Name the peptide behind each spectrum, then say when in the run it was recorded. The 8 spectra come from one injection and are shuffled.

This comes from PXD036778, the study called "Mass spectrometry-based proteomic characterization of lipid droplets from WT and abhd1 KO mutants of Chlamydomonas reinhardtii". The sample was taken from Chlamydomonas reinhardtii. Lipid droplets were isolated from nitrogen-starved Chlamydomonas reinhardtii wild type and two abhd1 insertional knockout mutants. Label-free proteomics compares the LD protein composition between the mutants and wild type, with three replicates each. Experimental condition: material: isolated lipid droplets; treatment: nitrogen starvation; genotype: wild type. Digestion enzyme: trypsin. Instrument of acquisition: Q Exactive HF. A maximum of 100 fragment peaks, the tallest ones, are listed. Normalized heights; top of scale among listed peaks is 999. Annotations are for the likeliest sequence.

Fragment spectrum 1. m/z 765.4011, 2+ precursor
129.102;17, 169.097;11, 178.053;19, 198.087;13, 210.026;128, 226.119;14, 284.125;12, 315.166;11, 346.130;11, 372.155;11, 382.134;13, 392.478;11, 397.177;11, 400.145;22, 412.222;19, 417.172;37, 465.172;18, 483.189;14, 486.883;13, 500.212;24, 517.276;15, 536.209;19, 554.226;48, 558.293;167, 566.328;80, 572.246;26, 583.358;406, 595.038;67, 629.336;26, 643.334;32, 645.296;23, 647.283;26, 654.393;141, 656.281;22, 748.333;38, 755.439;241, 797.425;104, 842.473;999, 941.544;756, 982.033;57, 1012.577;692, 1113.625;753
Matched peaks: y5 (583.358), y6 (654.393), y7 (755.439), y8 (842.473), y9 (941.544), y10 (1012.577), y11 (1113.625), b5 (417.172), y5-NH3 (566.328), b5-NH3 (400.145), b6-H2O (500.212), int. AP (169.097)
Likeliest peptide: SSGNATAVSTAPPITR [confident]
Eluted at 39.8 min

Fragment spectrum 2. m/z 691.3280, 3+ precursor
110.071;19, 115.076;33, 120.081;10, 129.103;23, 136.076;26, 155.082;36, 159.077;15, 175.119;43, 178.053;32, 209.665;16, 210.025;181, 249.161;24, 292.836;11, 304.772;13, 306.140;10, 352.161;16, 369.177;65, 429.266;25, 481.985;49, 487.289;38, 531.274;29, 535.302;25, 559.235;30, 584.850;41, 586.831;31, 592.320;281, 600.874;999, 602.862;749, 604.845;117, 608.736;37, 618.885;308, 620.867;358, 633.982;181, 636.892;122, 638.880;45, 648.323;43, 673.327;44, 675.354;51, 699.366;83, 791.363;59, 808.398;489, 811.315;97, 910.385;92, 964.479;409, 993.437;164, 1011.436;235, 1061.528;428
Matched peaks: y1 (175.119), y4 (535.302), y5 (592.320), y7 (808.398), y9 (964.479), y10 (1061.528), y10(2+) (531.274), b2 (159.077), b6 (559.235), b8 (811.315), b9 (910.385), b10 (1011.436), y6-H2O (675.354), y7-NH3 (791.363), b10-H2O (993.437), int. VHD (352.161), int. PGVD (369.177), H immonium (110.071), F immonium (120.081)
Likeliest peptide: TGDGEVHDVTPGVDTGFNVR [confident]
Eluted at 69.8 min

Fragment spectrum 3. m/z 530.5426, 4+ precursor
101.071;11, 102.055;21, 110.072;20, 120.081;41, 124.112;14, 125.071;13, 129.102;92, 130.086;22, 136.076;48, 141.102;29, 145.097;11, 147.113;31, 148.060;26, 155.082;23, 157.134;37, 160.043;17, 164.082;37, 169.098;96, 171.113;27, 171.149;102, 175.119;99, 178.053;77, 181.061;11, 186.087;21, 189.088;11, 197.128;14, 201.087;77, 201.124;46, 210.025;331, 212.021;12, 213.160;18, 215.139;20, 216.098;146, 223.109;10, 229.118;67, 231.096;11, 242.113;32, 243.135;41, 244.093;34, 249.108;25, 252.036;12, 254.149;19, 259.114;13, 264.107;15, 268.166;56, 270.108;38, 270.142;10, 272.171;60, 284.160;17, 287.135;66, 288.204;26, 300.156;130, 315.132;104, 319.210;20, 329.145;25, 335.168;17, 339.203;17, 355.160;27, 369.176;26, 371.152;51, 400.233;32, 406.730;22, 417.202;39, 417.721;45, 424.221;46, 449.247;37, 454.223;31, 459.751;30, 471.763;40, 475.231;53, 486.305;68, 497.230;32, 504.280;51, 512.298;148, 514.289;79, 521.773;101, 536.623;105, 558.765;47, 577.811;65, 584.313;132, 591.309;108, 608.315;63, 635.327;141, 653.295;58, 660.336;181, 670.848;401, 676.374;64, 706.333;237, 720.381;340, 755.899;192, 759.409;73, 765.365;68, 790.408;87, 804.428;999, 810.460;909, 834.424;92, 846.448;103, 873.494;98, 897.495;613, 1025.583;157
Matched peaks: y1 (175.119), y2 (272.171), y3 (400.233), y7 (810.460), y8 (897.495), y8(2+) (449.247), y9 (1025.583), y10(2+) (577.811), y11(2+) (635.327), y12(2+) (670.848), y13(2+) (720.381), y14(2+) (755.899), y14(3+) (504.280), y15(2+) (804.428), y15(3+) (536.623), b5 (512.298), b15-NH3(2+) (759.409), a2 (171.149), int. PA-CO (141.102), int. PA (169.098), int. AV (171.113), int. QG (186.087), int. EA (201.087), int. VE-CO (201.124), int. VE (229.118), int. PAV (268.166), int. VEA (300.156), int. PAVA (339.203), Q immonium (101.071), E immonium (102.055)
Likeliest peptide: VVEAIPAVADEKSPQGKQPR [confident]
Eluted at 42.8 min

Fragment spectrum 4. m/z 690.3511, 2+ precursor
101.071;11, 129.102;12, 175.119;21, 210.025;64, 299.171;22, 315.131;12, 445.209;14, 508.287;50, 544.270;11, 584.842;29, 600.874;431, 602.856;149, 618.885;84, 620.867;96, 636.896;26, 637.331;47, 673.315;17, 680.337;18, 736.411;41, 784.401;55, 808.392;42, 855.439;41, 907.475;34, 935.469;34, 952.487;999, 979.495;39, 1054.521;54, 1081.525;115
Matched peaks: y1 (175.119), y4 (508.287), y5 (637.331), y6 (784.401), y7 (855.439), y8 (952.487), y9 (1081.525), b3 (299.171), y8-NH3 (935.469), int. GQE (315.131), int. EPAF (445.209), Q immonium (101.071)
Likeliest peptide: LGQEPAFEVYAR [confident]
Eluted at 80.4 min

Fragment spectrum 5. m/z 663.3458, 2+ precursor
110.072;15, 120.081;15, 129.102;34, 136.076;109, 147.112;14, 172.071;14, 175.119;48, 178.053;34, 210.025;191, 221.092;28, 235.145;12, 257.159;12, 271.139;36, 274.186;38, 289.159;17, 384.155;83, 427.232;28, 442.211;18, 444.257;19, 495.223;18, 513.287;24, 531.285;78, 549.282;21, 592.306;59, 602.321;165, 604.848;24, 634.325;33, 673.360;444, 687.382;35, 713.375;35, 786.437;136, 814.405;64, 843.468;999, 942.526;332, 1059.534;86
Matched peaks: y1 (175.119), y4 (444.257), y5 (531.285), y6 (602.321), y7 (673.360), y8 (786.437), y9 (843.468), y10 (942.526), b2 (221.092), b3 (384.155), y4-NH3 (427.232), y5-H2O (513.287), Y immonium (136.076)
Likeliest peptide: YGYVGIAASPATR [confident]
Eluted at 62.3 min

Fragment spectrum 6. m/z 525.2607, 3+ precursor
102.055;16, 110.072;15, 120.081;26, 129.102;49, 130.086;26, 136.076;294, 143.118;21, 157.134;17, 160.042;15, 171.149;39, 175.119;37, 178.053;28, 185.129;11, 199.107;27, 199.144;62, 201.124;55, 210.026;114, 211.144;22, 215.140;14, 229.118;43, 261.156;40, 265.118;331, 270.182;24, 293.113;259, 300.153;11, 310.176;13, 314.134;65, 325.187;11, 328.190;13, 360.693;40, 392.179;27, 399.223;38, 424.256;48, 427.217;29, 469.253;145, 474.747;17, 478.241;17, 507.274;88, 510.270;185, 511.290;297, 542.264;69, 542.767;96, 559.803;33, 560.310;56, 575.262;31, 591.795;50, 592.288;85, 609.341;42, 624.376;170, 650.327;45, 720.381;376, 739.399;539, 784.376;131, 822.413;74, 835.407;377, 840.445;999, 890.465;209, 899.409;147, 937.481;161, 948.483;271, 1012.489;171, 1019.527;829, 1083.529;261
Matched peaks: y2 (261.156), y6 (784.376), y7 (899.409), y8 (1012.489), y9 (1083.529), y9(2+) (542.264), y10(2+) (591.795), b2 (293.113), b3 (392.179), y1-H2O (129.102), y1-NH3 (130.086), y6-CH4SO (720.381), y7-CH4SO (835.407), y8-CH4SO (948.483), y9-CH4SO (1019.527), y9-CH4SO(2+) (510.270), y10-CH4SO(2+) (559.803), a2 (265.118), int. VVA (270.182), int. ALD (300.153), int. EVVA (399.223), E immonium (102.055), Y immonium (136.076)
Likeliest peptide: YEVVALDM[Oxidation]RGYNK [confident]
Eluted at 55.2 min

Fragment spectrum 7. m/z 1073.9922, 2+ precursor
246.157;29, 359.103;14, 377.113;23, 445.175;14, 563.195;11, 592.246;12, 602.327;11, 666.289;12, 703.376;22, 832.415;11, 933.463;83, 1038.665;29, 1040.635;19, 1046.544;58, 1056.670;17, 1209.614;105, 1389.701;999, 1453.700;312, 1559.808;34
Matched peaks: y2 (246.157), y6 (602.327), y7 (703.376), y8 (832.415), y9 (933.463), y10 (1046.544), y11 (1209.614), y13 (1453.700), b3 (377.113), y13-CH4SO (1389.701), y15-CH4SO (1559.808), b3-H2O (359.103), b5-H2O (563.195)
Likeliest peptide: C[Carbamidomethyl]SEFGIPM[Oxidation]YITETGIADAR [confident]
Eluted at 125.7 min

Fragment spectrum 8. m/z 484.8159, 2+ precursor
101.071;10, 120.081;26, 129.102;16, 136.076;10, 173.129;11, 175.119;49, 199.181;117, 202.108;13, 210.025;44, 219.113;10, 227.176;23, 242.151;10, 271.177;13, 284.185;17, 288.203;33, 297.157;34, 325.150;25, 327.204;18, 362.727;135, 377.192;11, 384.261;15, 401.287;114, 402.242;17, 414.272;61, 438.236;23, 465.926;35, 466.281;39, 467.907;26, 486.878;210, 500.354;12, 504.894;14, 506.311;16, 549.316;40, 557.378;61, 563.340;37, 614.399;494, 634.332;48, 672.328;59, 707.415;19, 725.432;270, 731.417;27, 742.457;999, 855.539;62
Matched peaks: y1 (175.119), y2 (288.203), y3 (401.287), y4 (500.354), y5 (557.378), y6 (614.399), y7 (742.457), y8 (855.539), b2 (227.176), y2-NH3 (271.177), y3-NH3 (384.261), y7-NH3 (725.432), a2 (199.181), int. IQ (242.151), int. GGVL (327.204), Q immonium (101.071)
Likeliest peptide: LIQGGVLLR [confident]
Eluted at 69.0 min